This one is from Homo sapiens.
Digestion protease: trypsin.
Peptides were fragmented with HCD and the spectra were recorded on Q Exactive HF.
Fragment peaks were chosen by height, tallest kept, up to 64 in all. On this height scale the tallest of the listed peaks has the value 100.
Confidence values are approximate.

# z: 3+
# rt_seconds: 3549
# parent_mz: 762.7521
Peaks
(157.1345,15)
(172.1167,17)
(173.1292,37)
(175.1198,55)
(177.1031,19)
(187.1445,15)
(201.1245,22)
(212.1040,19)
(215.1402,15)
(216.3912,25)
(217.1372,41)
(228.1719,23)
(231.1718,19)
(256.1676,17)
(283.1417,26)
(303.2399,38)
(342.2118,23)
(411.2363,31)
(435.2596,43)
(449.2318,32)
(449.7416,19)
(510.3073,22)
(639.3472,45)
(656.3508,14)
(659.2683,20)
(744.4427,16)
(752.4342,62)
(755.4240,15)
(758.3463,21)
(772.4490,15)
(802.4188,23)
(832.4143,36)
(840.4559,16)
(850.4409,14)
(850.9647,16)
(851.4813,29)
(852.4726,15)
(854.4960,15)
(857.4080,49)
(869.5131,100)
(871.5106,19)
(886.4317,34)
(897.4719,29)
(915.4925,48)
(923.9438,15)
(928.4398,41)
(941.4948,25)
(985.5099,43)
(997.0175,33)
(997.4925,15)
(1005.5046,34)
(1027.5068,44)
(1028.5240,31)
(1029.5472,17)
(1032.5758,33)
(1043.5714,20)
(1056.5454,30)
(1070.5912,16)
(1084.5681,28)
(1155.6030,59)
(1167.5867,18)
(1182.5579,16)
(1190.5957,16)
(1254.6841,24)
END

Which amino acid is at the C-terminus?
Valine (V).

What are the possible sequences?
VKPPEGYDVVAVYPNAKVELV
Match confidence: high, 99%

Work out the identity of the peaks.
* 228.17 = b2
* 231.17 = y2
* 283.14 = int PNA
* 411.24 = int PNAK
* 435.26 = y8(2+)
* 510.31 = int PNAKV
* 639.35 = int PNAKVE
* 659.27 = int PPEGYD
* 755.42 = y7-NH3
* 772.45 = y7
* 850.44 = b16(2+)
* 852.47 = y8-NH3
* 869.51 = y8
* 886.43 = b8
* 985.51 = b9
* 1032.58 = y9
* 1084.57 = b10
* 1155.60 = b11
* 1254.68 = b12

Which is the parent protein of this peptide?
PDZ and LIM domain protein 4 (PDLIM4, P50479), residues 310 to 330.

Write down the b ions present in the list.
b2, b8, b9, b10, b11, b12 and b16.